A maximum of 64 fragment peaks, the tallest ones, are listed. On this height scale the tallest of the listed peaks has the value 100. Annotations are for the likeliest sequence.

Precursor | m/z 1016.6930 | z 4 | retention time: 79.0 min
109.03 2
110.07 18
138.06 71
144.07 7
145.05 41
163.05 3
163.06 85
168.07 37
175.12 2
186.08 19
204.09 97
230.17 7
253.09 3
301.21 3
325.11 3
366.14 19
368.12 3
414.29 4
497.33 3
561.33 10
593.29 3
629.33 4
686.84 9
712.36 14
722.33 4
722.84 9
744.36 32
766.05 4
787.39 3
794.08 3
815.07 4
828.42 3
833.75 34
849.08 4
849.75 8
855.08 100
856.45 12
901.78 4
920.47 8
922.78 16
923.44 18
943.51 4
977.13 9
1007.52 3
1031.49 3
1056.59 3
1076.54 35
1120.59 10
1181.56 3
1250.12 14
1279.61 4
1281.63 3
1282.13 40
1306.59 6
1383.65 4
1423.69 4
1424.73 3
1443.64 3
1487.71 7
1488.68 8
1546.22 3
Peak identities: 175.12: y1 +R, 301.21: b1 +[TMT6plex]-A, 414.29: b2 +L, 561.33: b3 +M[Oxidation], 920.47: b6 +PFD, 1007.52: b7 +S, 1120.59: b8 +L, 629.33: b9^2 +H, 686.84: b10^2 +D, 1487.71: b11 +D, 744.36: b11^2, 856.45: y7-NH3, 1423.69: y12-NH3, 497.33: b3-CH4SO, 943.51: b7-CH4SO, 1056.59: b8-CH4SO, 138.06: HexNAc fragment oxonium, 144.07: HexNAc fragment oxonium, 168.07: HexNAc-2H2O oxonium, 186.08: HexNAc-H2O oxonium, 204.09: HexNAc oxonium, 366.14: HexHexNAc oxonium, 787.39: Y0^3, 855.08: Y1^3, 922.78: Y2^3, 1282.13: Y1^2, 1383.65: Y2^2, 253.09: int. HD, 368.12: int. HDD, 110.07: immonium H, 230.17: intact tag
Proposed peptide: [TMT6plex]-ALM[Oxidation]PFDSLHDDPC[Carbamidomethyl]LLTN[Glycan:HexNAc2Hex8]R selected as M+1
Confidence in the match: 90%
Mods: a TMT 6/10/11-plex tag on the N-terminus, oxidation on M3, carbamidomethylation on C13 and an N-glycan of composition HexNAc2Hex8 on N17
Formula: C163[13C]4H269N28[15N]O82S2
Theoretical neutral mass: 4061.7317 Da
Share of listed intensity explained: 62%
Bonds covered: 10 of 17
From protein: Myeloperoxidase (Mpo, P11247)
Species: Mus musculus

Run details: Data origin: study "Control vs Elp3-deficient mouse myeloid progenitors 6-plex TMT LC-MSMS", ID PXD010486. Sample: Mus musculus. Experimental condition: material: bone marrow myeloid progenitor cells (Lineage- Sca1- Kit+); genotypes mixed: control (Elp3 floxed) and Elp3-deficient (Elp3 floxed vav-iCre), 3 each. Digestion enzyme: trypsin. What were the spectra measured on? Q Exactive.